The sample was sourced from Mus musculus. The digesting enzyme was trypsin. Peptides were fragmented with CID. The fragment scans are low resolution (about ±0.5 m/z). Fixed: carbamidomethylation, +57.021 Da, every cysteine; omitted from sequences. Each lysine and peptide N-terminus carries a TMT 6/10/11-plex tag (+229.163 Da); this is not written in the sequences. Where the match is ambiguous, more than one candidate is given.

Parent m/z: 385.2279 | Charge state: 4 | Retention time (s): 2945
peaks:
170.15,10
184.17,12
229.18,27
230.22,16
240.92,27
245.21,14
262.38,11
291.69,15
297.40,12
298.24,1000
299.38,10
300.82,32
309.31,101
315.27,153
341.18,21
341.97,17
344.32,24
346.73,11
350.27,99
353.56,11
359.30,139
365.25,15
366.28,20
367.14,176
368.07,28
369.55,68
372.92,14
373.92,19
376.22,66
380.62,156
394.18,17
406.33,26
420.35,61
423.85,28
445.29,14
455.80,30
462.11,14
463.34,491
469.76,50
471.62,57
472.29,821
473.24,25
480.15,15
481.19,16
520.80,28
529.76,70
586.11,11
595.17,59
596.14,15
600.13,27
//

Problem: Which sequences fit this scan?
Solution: HLDPFVHSK
Confidence: 0.99

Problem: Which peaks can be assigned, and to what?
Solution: 298.24 b3++; 309.31 y6-H2O+++; 315.27 y6+++; 350.27 y4++; 359.30 b7+++ or y1-NH3; 367.14 b1; 368.07 b1 iso1; 376.22 y1; 380.62 parent-H2O++++; 420.35 b5++; 423.85 y5++; 463.34 y2; 469.76 b6++; 472.29 y6++; 595.17 b3; 596.14 b3 iso1

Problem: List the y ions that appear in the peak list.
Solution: y1, y2, y4, y5 and y6.

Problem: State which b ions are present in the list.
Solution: b1, b3, b5 and b6.

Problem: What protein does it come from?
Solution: 1-phosphatidylinositol 3-phosphate 5-kinase (Pikfyve, Q9Z1T6), residues 1165 to 1173.